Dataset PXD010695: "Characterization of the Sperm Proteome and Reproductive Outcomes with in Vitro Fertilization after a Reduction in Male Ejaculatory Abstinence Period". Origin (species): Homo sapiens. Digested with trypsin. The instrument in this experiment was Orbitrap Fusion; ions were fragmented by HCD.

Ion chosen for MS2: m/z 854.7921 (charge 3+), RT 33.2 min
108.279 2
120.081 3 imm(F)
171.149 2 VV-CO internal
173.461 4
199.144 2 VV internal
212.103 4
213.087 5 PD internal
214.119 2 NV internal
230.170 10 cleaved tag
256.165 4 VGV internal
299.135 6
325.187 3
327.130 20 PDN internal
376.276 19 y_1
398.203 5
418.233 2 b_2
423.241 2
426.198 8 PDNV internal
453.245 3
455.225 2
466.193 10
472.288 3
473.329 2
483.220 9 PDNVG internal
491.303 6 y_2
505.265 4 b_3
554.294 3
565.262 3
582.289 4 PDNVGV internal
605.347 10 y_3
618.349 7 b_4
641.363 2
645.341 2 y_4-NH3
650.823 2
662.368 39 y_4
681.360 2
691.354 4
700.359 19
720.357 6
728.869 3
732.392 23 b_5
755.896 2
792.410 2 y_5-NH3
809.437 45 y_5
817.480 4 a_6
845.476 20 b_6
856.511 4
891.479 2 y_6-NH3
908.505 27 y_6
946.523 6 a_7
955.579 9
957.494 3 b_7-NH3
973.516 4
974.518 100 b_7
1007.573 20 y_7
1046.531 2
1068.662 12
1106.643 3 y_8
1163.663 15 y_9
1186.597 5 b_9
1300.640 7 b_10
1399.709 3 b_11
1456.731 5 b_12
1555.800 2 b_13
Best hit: [TMT6plex]-GMSLNLEPDNVGVVVFGNDK[TMT6plex] (prob. 0.99)
Matched intensity: 79% | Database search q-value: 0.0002 | From protein: ATP synthase F(1) complex subunit alpha, mitochondrial (ATP5F1A, P25705) | Residues: 104-123 | Observed mass: 2561.354 Da | Order taken from the database: G1-M2, P8-D9